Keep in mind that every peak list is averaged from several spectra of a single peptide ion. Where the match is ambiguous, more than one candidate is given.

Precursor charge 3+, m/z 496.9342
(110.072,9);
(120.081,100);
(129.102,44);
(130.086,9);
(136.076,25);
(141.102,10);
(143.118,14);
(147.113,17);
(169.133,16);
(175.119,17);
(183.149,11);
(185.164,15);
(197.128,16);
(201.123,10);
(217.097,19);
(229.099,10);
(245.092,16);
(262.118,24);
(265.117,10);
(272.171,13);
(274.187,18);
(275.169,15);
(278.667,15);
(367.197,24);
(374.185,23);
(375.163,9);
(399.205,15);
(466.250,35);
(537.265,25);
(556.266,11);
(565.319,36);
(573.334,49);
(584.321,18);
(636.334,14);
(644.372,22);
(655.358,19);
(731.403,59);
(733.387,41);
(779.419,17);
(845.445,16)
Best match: KGM(+57.02)PIATPVFDGAK
Conf.: 70%
Runners-up: (+57.02)-KGMPIATPVFDGAK, 25%
Localization is not certain.
Protein match: DNA-directed RNA polymerase subunit beta (rpoB, P0A8V2); Protein positions: 1178-1191
Fragment annotation (best match):
ion	m/z
imm. F	120.081
y1-H2O	129.102
y1-NH3	130.086
y1	147.113
y2-NH3	201.123
y3	275.169
y7 2+	367.197
b3	374.185
int(M(+57.02)PI)	399.205
y5	537.265
b5	584.321
y6	636.334
b6	655.358
y7	733.387

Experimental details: The biological material was derived from Escherichia coli. The data were collected using HCD fragmentation.